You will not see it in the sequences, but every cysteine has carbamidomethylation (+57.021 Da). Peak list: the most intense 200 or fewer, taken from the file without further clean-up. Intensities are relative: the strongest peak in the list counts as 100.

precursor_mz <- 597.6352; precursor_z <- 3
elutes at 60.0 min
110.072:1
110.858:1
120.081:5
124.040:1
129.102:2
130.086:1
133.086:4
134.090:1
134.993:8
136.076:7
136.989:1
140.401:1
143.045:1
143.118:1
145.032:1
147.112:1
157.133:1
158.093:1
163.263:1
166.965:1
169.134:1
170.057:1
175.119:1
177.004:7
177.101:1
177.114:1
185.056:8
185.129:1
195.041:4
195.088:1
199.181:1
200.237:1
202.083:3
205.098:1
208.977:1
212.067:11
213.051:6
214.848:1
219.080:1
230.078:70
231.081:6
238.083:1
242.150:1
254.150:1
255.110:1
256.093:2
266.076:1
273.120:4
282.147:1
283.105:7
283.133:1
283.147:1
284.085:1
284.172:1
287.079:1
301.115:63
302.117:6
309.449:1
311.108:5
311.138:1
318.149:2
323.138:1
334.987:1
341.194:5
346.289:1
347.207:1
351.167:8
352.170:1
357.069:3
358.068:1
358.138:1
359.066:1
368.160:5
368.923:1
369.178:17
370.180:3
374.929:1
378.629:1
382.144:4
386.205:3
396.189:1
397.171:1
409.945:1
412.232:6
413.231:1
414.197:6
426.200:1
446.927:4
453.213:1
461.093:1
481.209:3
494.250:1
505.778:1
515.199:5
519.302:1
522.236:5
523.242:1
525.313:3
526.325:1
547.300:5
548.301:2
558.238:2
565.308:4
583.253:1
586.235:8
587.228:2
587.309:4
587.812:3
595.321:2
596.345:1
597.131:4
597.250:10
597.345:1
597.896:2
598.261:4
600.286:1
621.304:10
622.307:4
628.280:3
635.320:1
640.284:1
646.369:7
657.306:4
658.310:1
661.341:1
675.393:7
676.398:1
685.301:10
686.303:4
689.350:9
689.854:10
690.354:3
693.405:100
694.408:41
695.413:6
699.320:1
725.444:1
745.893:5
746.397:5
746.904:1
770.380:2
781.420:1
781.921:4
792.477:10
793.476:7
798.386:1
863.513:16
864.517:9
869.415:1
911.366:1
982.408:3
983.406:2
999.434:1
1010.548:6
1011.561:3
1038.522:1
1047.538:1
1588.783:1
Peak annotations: 147.112 = y1 +K, 284.172 = y2 +H, 341.194 = y3 +G, 412.232 = y4 +A, 525.313 = y5 +L, 693.405 = y7 +PA, 347.207 = y7 2+, 792.477 = y8 +V, 863.513 = y9 +A, 1010.548 = y10 +M[Oxidation], 505.778 = y10 2+, 587.309 = y11 2+ +Y, 689.350 = y13 2+ +GF, 745.893 = y14 2+ +I, 781.420 = y15 2+ +A, 230.078 = b2 +DN, 301.115 = b3 +A, 414.197 = b4 +I, 999.434 = b9, 129.102 = y1-H2O, 130.086 = y1-NH3, 212.067 = b2-H2O, 213.051 = b2-NH3, 283.105 = b3-H2O, 284.085 = b3-NH3, 396.189 = b4-H2O, 397.171 = b4-NH3, 453.213 = b5-H2O, 600.286 = b6-H2O, 911.366 = b8-NH3, 982.408 = b9-NH3, 202.083 = a2, 273.120 = a3, 386.205 = a4, 157.133 = AI-CO internal, 177.101 = GF-CO internal, 185.129 = AI internal, 195.088 = GH internal, 205.098 = GF internal, 219.080 = M[Oxidation]A internal, 242.150 = AIG internal, 283.147 = FY-CO internal, 311.108 = YM[Oxidation] internal, 311.138 = FY internal, 318.149 = M[Oxidation]AV internal, 368.160 = GFY internal, 382.144 = YM[Oxidation]A internal, 481.209 = YM[Oxidation]AV internal, 515.199 = GFYM[Oxidation] internal, 547.300 = PALAGH internal, 110.072 = imm(H), 120.081 = imm(F), 136.076 = imm(Y), 231.081 = b2 13C, 302.117 = b3 13C, 413.231 = y4 13C, 548.301 = PALAGH internal 13C, 587.812 = y11 2+ 13C, 689.854 = y13 2+ 13C, 690.354 = y13 2+ 13C2, 694.408 = y7 13C, 695.413 = y7 13C2, 746.397 = y14 2+ 13C, 746.904 = y14 2+ 13C2, 793.476 = y8 13C, 864.517 = y9 13C, 983.406 = b9-NH3 13C
Peptide: DNAIGFYM[Oxidation]AVPALAGHK (confident, 99%)
Elemental formula: C81H123N21O23S
Monoisotopic mass: 1789.8821 Da
Precursor mass error: +0.9 ppm
Matched intensity: 70%
Protein match: Epidermal growth factor-like protein 6 (EGFL6, Q8IUX8)
Taxon: Homo sapiens

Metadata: The analysed material came from Homo sapiens. Proteins were digested with trypsin. Fragmentation used: HCD.